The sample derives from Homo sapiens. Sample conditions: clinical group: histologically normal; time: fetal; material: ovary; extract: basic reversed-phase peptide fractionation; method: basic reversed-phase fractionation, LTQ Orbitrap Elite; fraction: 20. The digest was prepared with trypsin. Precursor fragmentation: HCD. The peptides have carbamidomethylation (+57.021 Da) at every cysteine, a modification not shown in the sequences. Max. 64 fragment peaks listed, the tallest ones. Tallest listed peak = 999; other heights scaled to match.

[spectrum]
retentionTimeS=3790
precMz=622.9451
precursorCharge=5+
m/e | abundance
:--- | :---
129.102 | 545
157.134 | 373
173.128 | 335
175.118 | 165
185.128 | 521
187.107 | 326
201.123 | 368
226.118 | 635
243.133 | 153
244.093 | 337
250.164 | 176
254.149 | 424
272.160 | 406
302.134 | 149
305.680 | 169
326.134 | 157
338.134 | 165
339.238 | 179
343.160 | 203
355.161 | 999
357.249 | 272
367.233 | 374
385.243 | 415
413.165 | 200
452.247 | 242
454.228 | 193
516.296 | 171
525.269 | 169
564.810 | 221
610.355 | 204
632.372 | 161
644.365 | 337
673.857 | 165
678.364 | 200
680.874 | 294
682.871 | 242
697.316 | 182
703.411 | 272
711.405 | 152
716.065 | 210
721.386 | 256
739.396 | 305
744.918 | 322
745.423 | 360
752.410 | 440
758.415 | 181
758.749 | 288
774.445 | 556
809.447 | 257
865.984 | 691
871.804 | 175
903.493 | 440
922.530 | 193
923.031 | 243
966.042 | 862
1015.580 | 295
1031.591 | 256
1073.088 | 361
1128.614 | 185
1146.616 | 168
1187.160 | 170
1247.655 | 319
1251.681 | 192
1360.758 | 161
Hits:
* IASLPQEVQDVSLLEKITDKEAAERLSK	0.99
Mods: none; Calculated mass: 3109.6871 Da; Intensity explained: 82%; From protein: Regulation of nuclear pre-mRNA domain-containing protein 1B (RPRD1B, Q9NQG5); Position in protein: 201-228; Neutral mass: 3109.689 Da
Interpreted peaks:
ion	m/z
int. PQE	355.16
y17^2	966.04
y15^2	865.98
int. PQ	226.12
y7	774.45
y1-18	129.10
b2	185.13
y8	903.49
b3-18	254.15
b4	385.24
b3	272.16
b4-18	367.23
a2	157.13
int. SL	201.12
y19^2	1073.09
y13^2 iso1	745.42
y17^3	644.37
int. QD	244.09
int. SL-28	173.13
int. VS	187.11
y13^2	744.92
y11	1247.66
b7	739.40
y18^2	1015.58
y12^2	680.87
y20^3 iso1	758.75
a4	357.25
y6	703.41
y14^2	809.45
b7-18	721.39
y9	1031.59
y16^2 iso1	923.03
y8^2	452.25
y10-18^2	564.81
b6	610.36
int. VQD	343.16
int. PQEV	454.23
y16^2	922.53
int. PQEVQD	697.32
y20^3	758.42
y9^2	516.30
y10	1146.62
y5	632.37
int. LE	243.13
a7	711.41
int. DVS	302.13